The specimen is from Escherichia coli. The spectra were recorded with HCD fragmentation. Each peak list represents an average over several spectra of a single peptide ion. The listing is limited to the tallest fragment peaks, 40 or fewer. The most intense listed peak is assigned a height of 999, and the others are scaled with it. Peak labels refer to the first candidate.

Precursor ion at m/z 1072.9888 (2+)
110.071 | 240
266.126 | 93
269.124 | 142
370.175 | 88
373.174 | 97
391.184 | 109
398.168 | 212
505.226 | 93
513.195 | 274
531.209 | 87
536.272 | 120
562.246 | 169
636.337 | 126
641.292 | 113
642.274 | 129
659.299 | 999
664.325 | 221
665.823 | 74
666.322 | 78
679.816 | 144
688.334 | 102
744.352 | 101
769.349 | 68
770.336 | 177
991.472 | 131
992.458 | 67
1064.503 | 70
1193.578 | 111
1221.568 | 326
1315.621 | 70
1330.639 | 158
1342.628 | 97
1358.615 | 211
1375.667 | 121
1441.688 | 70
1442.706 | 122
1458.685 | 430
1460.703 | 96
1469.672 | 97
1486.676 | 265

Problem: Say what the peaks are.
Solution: 110.07 (imm(H)) | 266.13 (HQ internal) | 269.12 (PGN internal) | 373.17 (y3-H2O) | 391.18 (y3) | 398.17 (PGNE internal) | 505.23 (y4) | 513.20 (PGNED internal) | 536.27 (b4) | 562.25 (y5) | 636.34 (a5) | 641.29 (y6-H2O) | 642.27 (y11++) | 659.30 (y6) | 664.33 (b5) | 679.82 (b11++) | 744.35 (b6-NH3) | 769.35 (y7-H2O) | 770.34 (y7-NH3) | 991.47 (b8) | 1193.58 (a10) | 1221.57 (b10) | 1330.64 (a11) | 1358.62 (b11) | 1458.69 (a12) | 1469.67 (b12-NH3) | 1486.68 (b12)

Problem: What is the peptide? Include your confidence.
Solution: RHNQQPTETEHQPGNEDK
Estimated confidence: 99%

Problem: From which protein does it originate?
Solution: Hydrogenase-1 small chain (hyaA, P69739), residues 353 to 370.

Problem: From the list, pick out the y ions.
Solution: y3, y4, y5, y6 and y11.

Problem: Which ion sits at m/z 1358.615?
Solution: The ion at m/z 1358.615 is b11, corresponding to the first 11 residues (RHNQQPTETEH), charge 1+.